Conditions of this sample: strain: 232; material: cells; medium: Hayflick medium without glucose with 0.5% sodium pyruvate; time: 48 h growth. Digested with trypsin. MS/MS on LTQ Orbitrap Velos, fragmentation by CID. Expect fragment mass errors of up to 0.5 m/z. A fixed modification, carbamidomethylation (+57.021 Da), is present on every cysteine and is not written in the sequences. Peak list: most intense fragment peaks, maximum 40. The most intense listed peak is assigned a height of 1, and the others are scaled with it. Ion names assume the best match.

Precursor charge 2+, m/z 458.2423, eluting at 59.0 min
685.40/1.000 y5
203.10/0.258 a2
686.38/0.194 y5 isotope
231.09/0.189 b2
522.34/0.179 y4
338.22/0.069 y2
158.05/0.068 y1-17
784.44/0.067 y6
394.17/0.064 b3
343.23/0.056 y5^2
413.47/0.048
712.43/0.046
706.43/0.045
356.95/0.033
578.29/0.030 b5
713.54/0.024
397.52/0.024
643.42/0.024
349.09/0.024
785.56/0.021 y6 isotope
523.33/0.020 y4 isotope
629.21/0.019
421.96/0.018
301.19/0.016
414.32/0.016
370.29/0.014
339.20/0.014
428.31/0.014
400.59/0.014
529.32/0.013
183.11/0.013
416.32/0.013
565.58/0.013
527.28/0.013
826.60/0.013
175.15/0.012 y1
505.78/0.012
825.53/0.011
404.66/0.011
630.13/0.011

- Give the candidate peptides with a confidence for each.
  MVYALYR
Estimated confidence: 0.99
Lower-ranked matches: none found

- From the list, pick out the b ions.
  b2, b3 and b5.